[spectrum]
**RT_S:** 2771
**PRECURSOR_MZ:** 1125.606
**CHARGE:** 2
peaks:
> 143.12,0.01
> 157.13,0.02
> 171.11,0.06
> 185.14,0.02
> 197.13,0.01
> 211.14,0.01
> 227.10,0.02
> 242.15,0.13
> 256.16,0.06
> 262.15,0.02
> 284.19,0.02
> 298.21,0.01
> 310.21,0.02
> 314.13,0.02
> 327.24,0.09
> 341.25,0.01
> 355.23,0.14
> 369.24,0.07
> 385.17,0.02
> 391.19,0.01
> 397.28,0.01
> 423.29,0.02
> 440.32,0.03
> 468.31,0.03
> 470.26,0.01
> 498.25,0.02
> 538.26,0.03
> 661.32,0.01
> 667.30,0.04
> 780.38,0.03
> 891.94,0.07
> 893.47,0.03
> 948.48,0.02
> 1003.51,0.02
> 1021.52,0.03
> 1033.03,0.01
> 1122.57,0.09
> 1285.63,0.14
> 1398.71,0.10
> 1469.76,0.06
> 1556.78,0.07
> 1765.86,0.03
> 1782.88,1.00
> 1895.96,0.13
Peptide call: VAAILPESALYTQLLEFESR
Certainty: 0.99
Modified residues: none | Cleavages seen: 16 of 19 | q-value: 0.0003 | Organism: Arabidopsis thaliana
Peak labels: 262.15 y2 | 391.19 y3 | 538.26 y4 | 667.30 y5 | 780.38 y6 | 893.47 y7 | 1021.52 y8 | 1122.57 y9 | 1285.63 y10 | 1398.71 y11 | 1469.76 y12 | 1556.78 y13 | 1782.88 y15 | 891.94 y15^2+ | 1895.96 y16 | 948.48 y16^2+ | 171.11 b2 | 242.15 b3 | 355.23 b4 | 468.31 b5 | 1003.51 y8-H2O | 1765.86 y15-NH3 | 143.12 a2 | 327.24 a4 | 440.32 a5 | 211.14 internal-LP | 227.10 internal-PE | 256.16 internal-AAI | 298.21 internal-AIL | 314.13 internal-PES | 369.24 internal-AAIL | 385.17 internal-PESA | 498.25 internal-PESAL | 661.32 internal-PESALY

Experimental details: Material from Arabidopsis thaliana was analysed. Proteins were digested with trypsin.